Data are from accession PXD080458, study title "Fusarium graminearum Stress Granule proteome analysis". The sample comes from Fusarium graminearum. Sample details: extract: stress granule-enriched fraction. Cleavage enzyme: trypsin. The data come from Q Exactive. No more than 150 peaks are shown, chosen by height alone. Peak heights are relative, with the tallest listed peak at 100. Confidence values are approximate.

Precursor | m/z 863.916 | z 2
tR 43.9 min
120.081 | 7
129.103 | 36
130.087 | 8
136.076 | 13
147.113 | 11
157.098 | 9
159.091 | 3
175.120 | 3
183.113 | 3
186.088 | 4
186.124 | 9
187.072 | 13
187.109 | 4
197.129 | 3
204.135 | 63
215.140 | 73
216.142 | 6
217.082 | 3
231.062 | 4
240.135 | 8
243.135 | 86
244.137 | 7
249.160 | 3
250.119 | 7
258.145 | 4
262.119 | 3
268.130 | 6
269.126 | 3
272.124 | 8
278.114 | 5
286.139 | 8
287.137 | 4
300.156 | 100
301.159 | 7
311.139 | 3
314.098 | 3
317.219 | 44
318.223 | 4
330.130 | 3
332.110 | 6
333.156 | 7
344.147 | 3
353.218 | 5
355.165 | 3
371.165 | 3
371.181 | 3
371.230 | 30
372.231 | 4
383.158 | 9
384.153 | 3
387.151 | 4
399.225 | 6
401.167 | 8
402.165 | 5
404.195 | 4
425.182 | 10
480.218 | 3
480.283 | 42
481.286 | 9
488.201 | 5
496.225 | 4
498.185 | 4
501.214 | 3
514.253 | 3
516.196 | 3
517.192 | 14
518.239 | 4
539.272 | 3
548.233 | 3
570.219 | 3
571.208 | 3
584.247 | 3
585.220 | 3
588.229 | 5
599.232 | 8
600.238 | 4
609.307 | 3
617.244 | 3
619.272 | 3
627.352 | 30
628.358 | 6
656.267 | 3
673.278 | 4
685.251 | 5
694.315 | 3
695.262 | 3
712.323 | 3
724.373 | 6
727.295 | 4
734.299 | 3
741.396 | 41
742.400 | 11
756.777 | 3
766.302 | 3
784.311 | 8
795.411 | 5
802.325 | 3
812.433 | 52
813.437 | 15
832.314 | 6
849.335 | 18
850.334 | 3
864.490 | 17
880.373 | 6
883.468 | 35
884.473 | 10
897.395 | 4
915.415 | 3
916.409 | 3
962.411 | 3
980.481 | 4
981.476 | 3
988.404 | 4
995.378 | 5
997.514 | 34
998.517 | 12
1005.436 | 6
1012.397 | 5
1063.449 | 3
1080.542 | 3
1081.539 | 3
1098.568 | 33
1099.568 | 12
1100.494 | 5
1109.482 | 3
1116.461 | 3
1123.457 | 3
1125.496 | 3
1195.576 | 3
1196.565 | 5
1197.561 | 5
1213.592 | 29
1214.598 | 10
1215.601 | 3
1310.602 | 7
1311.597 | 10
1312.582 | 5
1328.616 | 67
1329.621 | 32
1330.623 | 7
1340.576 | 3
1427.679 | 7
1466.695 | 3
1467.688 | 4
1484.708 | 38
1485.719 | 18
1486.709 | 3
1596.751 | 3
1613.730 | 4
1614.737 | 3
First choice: IEGVDDTNAANFYLGK
Probability: 99%
Mods: none | Organism: Gibberella zeae | Observed mass: 1725.817 Da | Order not fixed by the main ion series: I1-E2
Ion assignments:
m/z 147.113: y1 +K
m/z 204.135: y2 +G
m/z 317.219: y3 +L
m/z 480.283: y4 +Y
m/z 627.352: y5 +F
m/z 741.396: y6 +N
m/z 812.433: y7 +A
m/z 883.468: y8 +A
m/z 997.514: y9 +N
m/z 1098.568: y10 +T
m/z 1213.592: y11 +D
m/z 1328.616: y12 +D
m/z 1427.679: y13 +V
m/z 1484.708: y14 +G
m/z 243.135: b2 +IE
m/z 300.156: b3 +G
m/z 399.225: b4 +V
m/z 514.253: b5 +D
m/z 915.415: b9
m/z 1100.494: b11 +AN
m/z 129.103: y1-H2O
m/z 130.087: y1-NH3
m/z 186.124: y2-H2O
m/z 187.109: y2-NH3
m/z 724.373: y6-NH3
m/z 795.411: y7-NH3
m/z 980.481: y9-NH3
m/z 1080.542: y10-H2O
m/z 1081.539: y10-NH3
m/z 1195.576: y11-H2O
m/z 1196.565: y11-NH3
m/z 1310.602: y12-H2O
m/z 1311.597: y12-NH3
m/z 1466.695: y14-H2O
m/z 1467.688: y14-NH3
m/z 712.323: b7-H2O
m/z 897.395: b9-H2O
m/z 215.140: a2
m/z 371.230: a4
m/z 157.098: int. GV
m/z 186.088: int. NA
m/z 187.072: int. EG
m/z 217.082: int. DT
m/z 231.062: int. DD
m/z 262.119: int. NF
m/z 268.130: int. EGV-H2O
m/z 269.126: int. TNA-H2O
m/z 272.124: int. GVD
m/z 286.139: int. EGV
m/z 287.137: int. TNA
m/z 311.139: int. FY
m/z 314.098: int. DDT-H2O
m/z 330.130: int. VDD
m/z 332.110: int. DDT
m/z 333.156: int. ANF
m/z 387.151: int. GVDD
m/z 401.167: int. EGVD
m/z 402.165: int. DTNA
m/z 404.195: int. AANF
m/z 425.182: int. NFY
m/z 496.225: int. ANFY
m/z 120.081: imm(F)
m/z 136.076: imm(Y)
m/z 216.142: a2 13C
m/z 244.137: b2 13C
m/z 301.159: b3 13C
m/z 318.223: y3 13C
m/z 372.231: a4 13C
m/z 481.286: y4 13C
m/z 628.358: y5 13C
m/z 742.400: y6 13C
m/z 813.437: y7 13C
m/z 884.473: y8 13C
m/z 981.476: y9-NH3 13C
m/z 998.517: y9 13C
m/z 1099.568: y10 13C
m/z 1197.561: y11-NH3 13C
m/z 1214.598: y11 13C
m/z 1215.601: y11 13C2
m/z 1329.621: y12 13C
m/z 1330.623: y12 13C2
m/z 1485.719: y14 13C